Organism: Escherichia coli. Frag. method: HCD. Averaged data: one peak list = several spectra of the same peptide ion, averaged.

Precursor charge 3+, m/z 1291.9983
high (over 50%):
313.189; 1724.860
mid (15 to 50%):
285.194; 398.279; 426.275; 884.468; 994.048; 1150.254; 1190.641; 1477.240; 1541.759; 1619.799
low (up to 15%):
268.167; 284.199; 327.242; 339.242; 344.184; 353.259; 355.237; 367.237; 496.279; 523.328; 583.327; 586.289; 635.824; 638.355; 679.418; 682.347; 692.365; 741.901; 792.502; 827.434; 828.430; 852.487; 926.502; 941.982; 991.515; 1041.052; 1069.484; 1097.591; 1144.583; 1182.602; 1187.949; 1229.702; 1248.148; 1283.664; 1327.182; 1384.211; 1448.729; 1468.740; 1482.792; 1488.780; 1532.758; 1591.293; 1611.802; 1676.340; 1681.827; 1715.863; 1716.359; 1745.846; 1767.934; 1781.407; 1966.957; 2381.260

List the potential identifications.
AAGLLPLGVEGENSADWIVVDLGDVIVHVMQEESRR - 99%

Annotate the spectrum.
268.167 -> int(PLG); 284.199 -> int(GLL); 285.194 -> a4; 313.189 -> b4; 355.237 -> int(AGLL); 367.237 -> int(PLGV); 398.279 -> a5; 426.275 -> b5; 496.279 -> int(PLGVE); 523.328 -> b6; 586.289 -> y9^2; 635.824 -> y10^2; 692.365 -> y11^2; 741.901 -> y12^2; 792.502 -> b9; 884.468 -> y15^2; 941.982 -> y16^2; 991.515 -> y17^2; 1041.052 -> y18^2; 1097.591 -> y19^2; 1190.641 -> y20^2; 1248.148 -> y21^2; 1283.664 -> y22^2; 1327.182 -> y23^2; 1384.211 -> y24^2; 1448.729 -> y25^2; 1477.240 -> y26^2; 1482.792 -> y12; 1532.758 -> y27-18^2; 1541.759 -> y27^2; 1591.293 -> y28^2; 1619.799 -> y29^2; 1676.340 -> y30^2; 1715.863 -> y31-18^2; 1716.359 -> y31-17^2; 1724.860 -> y31^2; 1767.934 -> y15; 1781.407 -> y32^2

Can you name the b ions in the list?
b4, b5, b6 and b9.